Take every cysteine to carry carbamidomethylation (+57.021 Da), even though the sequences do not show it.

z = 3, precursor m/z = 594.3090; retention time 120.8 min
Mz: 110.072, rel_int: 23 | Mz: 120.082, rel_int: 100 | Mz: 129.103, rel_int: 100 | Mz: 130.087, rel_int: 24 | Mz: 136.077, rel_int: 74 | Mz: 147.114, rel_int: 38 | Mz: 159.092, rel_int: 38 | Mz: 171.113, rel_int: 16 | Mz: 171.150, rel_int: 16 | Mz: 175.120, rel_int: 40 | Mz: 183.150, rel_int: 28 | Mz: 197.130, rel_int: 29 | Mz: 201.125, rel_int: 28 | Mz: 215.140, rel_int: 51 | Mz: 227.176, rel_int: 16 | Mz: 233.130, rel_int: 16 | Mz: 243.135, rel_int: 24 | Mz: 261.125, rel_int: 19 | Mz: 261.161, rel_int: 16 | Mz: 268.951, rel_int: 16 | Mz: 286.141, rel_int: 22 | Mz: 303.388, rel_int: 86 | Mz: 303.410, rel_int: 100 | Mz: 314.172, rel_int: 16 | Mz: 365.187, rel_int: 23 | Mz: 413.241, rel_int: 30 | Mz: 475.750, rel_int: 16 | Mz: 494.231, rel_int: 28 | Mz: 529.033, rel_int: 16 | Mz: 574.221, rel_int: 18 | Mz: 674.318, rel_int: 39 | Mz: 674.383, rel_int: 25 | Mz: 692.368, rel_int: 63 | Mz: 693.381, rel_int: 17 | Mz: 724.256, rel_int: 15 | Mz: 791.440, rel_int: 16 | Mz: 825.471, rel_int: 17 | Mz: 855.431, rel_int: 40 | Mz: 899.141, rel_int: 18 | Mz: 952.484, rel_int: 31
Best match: IGIEITDSPYVVESMK
Match probability: 99%
Modified residues: none
Calculated mass: 1779.8965 Da
Mass error: +4.9 ppm
Matched intensity: 36%
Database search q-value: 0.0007
Organism: Drosophila melanogaster
Residues the ladder does not order: I1-G2, I3-E4, I5-S8, S14-M15
Fragment assignments: 129.103 = y1-H2O, 130.087 = y1-NH3, 136.077 = imm(Y), 147.114 = y1, 171.113 = b2, 261.125 = y2-NH3, 365.187 = y3, 413.241 = b4, 494.231 = y4, 692.368 = y6, 855.431 = y7, 952.484 = y8

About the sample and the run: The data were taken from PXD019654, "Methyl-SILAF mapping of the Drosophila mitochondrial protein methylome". The sample was prepared from Drosophila melanogaster. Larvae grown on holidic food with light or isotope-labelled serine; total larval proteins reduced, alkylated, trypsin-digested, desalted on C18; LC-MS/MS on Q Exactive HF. Proteolytic enzyme: trypsin. Fragmentation used: HCD.